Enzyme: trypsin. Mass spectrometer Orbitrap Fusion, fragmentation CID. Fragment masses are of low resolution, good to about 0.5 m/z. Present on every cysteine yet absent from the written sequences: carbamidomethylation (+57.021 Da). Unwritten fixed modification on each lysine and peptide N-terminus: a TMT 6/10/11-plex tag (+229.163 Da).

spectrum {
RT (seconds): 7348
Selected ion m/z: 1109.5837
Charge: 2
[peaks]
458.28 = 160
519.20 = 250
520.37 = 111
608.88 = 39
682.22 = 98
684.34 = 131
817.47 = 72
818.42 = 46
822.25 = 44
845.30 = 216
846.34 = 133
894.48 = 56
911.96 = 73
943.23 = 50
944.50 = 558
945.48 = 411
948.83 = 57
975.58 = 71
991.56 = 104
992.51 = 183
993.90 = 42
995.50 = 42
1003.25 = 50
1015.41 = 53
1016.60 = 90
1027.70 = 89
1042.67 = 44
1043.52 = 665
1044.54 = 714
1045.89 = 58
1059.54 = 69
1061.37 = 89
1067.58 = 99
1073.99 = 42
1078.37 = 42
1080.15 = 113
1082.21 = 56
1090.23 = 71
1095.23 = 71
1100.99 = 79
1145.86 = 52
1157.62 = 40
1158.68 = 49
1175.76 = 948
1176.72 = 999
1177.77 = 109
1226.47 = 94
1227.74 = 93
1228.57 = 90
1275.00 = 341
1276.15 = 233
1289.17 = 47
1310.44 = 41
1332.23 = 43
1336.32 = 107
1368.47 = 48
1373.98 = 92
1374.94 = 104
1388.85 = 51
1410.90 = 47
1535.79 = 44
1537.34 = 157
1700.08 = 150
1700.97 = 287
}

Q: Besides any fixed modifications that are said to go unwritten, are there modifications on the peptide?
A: No modification to report.

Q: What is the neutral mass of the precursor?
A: The m/z less the proton mass (1.00728), all multiplied by 2, is 2217.153 Da.

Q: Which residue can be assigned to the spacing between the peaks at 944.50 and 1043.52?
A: The separation is 99.02, consistent with valine (V) at residue mass 99.07.

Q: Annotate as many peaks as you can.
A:
y4 458.28
y6 684.34
y8 894.48
y9 991.56
y11 1175.76
y12 1275.00
y13 1373.98
y15 1700.08
b3 519.20
b4 682.22
b5 845.30
b6 944.50
b7 1043.52
b9 1227.74
y11-H2O 1157.62
y11-NH3 1158.68
a5 817.47
a7 1015.41
b3 isotope 520.37
b5 isotope 846.34
b6 isotope 945.48
b9 isotope 1228.57
y12 isotope 1276.15

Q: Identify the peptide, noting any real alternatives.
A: SSDYYVVPSPPLPEPVSR (99%)

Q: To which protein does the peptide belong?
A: Uncharacterized protein (PAPYR_4777, A0ABQ8UPI6), residues 191 to 208.

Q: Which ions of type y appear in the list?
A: y4, y6, y8, y9, y11, y12, y13 and y15.

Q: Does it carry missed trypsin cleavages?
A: Count: 0.